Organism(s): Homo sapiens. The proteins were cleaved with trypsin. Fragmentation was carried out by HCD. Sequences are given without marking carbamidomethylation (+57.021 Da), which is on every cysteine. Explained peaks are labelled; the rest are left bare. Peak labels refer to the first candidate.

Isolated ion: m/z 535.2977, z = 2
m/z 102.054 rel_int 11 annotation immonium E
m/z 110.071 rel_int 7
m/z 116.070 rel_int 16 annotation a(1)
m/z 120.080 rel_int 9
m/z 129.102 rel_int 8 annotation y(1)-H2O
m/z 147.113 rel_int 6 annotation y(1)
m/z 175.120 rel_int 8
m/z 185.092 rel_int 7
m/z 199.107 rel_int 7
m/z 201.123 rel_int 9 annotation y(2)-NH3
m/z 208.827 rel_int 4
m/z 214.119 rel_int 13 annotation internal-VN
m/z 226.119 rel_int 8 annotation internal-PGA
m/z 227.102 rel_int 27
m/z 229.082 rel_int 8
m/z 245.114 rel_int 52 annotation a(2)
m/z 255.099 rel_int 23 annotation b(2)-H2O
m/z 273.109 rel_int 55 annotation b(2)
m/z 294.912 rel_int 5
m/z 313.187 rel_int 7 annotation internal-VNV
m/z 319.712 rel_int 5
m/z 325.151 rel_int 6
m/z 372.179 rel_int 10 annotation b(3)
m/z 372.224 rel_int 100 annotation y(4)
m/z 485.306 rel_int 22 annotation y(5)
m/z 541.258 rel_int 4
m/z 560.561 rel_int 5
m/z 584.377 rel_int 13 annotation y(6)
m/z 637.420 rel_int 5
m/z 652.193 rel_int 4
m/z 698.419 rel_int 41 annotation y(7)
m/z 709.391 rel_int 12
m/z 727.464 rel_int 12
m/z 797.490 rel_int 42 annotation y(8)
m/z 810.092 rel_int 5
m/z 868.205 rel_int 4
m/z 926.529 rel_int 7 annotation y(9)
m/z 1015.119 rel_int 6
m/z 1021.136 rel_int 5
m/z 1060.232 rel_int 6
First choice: [+42.0106]-TEVNVLPGAK
Certainty: 99%
Modified residues: acetylation on the N-terminus; Chemical formula: C47H80N12O16; Error: -0.6 ppm; Bond coverage: 7 of 9; Protein: Inter-alpha-trypsin inhibitor heavy chain H2 (ITIH2, P19823); Organism: Homo sapiens; Neutral mass: 1068.581 Da; Order not fixed by the main ion series: P7-A9